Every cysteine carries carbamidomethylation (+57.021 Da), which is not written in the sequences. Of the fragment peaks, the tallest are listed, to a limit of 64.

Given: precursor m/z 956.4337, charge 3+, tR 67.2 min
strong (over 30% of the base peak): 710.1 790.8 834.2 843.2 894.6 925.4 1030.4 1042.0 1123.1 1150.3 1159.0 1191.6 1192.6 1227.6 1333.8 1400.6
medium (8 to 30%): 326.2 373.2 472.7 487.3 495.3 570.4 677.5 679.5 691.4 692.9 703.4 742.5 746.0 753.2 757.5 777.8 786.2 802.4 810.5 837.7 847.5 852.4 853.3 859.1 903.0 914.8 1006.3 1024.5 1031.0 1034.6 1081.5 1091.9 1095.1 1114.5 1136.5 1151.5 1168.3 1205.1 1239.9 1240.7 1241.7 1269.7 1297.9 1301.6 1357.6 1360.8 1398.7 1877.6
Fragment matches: no assignments
Proposed sequence: not identified

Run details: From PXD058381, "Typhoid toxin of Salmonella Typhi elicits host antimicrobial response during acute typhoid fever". Sample source (organism): Homo sapiens. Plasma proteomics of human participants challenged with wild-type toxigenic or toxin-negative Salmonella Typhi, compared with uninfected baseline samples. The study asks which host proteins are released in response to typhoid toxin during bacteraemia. The sample: material: blood plasma, immunodepleted of 14 abundant proteins. Enzyme used for proteolysis: trypsin. Fragmentation: CID; instrument: LTQ Orbitrap Elite. Fragment masses are of low resolution, good to about 0.5 m/z.